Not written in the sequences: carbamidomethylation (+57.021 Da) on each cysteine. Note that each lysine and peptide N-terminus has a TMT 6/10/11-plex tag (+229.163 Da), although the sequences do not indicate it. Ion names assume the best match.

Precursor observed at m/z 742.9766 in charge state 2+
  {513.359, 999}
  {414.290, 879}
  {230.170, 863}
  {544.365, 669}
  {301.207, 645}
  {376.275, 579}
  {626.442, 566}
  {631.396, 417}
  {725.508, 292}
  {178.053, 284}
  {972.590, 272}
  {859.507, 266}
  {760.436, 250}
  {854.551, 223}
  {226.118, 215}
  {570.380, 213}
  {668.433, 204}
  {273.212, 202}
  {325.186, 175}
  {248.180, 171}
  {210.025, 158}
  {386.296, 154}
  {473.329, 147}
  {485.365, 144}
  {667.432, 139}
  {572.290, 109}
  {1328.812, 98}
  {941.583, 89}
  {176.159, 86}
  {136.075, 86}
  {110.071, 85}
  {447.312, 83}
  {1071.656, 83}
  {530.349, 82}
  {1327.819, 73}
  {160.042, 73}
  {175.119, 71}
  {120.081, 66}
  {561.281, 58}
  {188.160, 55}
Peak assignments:
230.170,cleaved tag
273.212,a1
301.207,b1
376.275,y1
386.296,a2
414.290,b2
447.312,y2
485.365,a3
513.359,b3
544.365,y3
626.442,b4
631.396,y4
725.508,b5
760.436,y5
854.551,b6
859.507,y6
941.583,b7
972.590,y7
1071.656,y8
Match: ALVIVESPAK
Certainty: high, 99%
Mods: only the fixed ones | Precursor error: +0.5 ppm | Cleavages seen: 9 of 9 | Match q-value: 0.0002 | Measured neutral mass: 1483.939 Da | Stretches of unproven order: none

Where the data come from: enzyme=trypsin.